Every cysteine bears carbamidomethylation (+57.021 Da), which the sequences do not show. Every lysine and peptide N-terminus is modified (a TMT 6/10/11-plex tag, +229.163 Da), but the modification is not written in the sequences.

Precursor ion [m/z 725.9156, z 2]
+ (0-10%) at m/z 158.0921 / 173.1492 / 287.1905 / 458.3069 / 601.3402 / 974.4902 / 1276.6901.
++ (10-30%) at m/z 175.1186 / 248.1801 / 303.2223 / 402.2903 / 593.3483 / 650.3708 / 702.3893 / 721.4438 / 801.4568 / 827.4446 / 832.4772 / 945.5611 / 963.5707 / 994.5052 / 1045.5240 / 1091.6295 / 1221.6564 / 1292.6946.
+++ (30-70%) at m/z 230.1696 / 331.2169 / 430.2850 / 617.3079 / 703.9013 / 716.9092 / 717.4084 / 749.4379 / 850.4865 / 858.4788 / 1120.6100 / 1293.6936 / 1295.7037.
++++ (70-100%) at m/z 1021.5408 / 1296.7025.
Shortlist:
* TVYGVTLQQGR (confidence 0.99)
Calculated mass: 1449.8143 Da
Intensity explained: 62%
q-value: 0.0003
Species: Chaetomium thermophilum
Observed mass: 1449.817 Da
Interpreted peaks: y(1)-NH3 (158.0921); y(1) (175.1186); tag ion (230.1696); a(1) (303.2223); b(1) (331.2169); a(2) (402.2903); b(2) (430.2850); b(3) (593.3483); y(5) (601.3402); b(4) (650.3708); y(6) (702.3893); prec-H2O++ (716.9092); prec-H2O++ M+1 (717.4084); a(5) (721.4438); b(5) (749.4379); y(7) (801.4568); b(6)-H2O (832.4772); b(6) (850.4865); y(8) (858.4788); b(7)-H2O (945.5611); b(7) (963.5707); y(9) (1021.5408); b(8) (1091.6295); y(10) (1120.6100)

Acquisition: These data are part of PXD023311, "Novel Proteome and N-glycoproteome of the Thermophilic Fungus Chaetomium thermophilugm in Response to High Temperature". Sample organism: Thermochaetoides thermophila. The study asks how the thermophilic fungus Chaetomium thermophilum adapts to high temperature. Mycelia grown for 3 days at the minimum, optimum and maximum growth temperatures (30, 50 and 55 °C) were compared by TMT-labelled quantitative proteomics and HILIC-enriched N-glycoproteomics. Recorded for this sample: strain: CGMCC 3.17990; material: mycelium; medium: CCM medium; time: 3 days growth; temperature: 30, 50 and 55 °C mixed in one TMT set; fraction: 7. The digest was prepared with trypsin. The mass spectrometer used was Q Exactive Plus, with HCD as the fragmentation method.